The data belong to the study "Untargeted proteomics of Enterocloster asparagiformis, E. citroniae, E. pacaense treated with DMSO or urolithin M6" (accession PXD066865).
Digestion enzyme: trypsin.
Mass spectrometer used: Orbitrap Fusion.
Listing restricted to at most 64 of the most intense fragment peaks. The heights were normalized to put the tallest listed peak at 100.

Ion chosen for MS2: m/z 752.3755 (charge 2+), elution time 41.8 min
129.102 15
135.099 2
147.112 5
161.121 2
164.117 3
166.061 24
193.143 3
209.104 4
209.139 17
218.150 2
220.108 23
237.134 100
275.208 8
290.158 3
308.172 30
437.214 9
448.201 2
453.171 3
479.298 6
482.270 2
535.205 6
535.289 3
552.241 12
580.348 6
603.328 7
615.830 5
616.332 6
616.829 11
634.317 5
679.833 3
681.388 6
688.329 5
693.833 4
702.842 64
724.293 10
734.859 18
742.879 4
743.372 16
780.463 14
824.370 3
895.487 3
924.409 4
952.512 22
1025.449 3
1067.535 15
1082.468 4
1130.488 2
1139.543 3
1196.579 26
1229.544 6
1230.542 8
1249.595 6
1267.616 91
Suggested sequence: VHAEDGDVTTGFKK
Assignment confidence: near certain, 99%
Modifications: none; Elemental formula: C65H102N18O23; Explained intensity: 79%; Bonds covered: 13 of 13; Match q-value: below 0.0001; Measured neutral mass: 1502.736 Da
Fragment annotation: 129.10 (y_1-H2O), 147.11 (y_1), 209.10 (internal HA), 209.14 (a_2), 237.13 (b_2), 275.21 (y_2), 290.16 (b_3-H2O), 308.17 (b_3), 437.21 (b_4), 453.17 (internal HAED), 479.30 (y_4), 552.24 (b_5), 580.35 (y_5), 634.32 (y_12++), 681.39 (y_6), 693.83 (y_13-H2O++), 702.84 (y_13++), 724.29 (b_7), 743.37 (prec-H2O++), 780.46 (y_7), 895.49 (y_8), 924.41 (b_9), 952.51 (y_9), 1025.45 (b_10), 1067.54 (y_10), 1082.47 (b_11), 1196.58 (y_11), 1229.54 (b_12), 1230.54 (b_12 13C), 1249.60 (y_12-H2O), 1267.62 (y_12)